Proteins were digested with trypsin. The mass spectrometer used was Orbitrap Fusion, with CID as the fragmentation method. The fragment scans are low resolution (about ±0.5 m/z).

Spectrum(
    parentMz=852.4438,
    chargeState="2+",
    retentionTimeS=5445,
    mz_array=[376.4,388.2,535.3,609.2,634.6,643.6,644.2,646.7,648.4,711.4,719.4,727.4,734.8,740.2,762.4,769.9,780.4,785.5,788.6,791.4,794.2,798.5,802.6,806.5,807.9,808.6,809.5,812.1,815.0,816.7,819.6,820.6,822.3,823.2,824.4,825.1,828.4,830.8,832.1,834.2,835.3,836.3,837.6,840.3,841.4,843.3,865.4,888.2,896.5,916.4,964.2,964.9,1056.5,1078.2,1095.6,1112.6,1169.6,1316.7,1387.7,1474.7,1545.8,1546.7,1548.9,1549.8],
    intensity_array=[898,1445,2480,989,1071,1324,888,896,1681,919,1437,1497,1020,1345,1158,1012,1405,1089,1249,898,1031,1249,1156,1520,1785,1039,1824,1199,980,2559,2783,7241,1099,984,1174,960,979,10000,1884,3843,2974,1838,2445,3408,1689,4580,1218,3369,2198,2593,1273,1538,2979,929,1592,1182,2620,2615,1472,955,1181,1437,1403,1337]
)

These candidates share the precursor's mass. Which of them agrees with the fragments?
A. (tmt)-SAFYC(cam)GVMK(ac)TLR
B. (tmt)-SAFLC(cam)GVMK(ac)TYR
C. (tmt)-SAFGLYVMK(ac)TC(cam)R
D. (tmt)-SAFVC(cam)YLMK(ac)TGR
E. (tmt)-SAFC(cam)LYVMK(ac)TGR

Which one? B, (tmt)-SAFLC(cam)GVMK(ac)TYR. Totals of matched b and y ions: 5 for A, 14 for B, 8 for C, 7 for D and 8 for E.

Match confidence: 99%
Peak labels: 843.3 [parent-H2O++], 1056.5 [y8], 1169.6 [y9], 1316.7 [y10], 535.3 [b3], 896.5 [y7], 648.4 [b4], 1095.6 [b8], 1387.7 [y11], 388.2 [b2], 780.4 [a5], 865.4 [b6], 808.6 [b5], 609.2 [y4]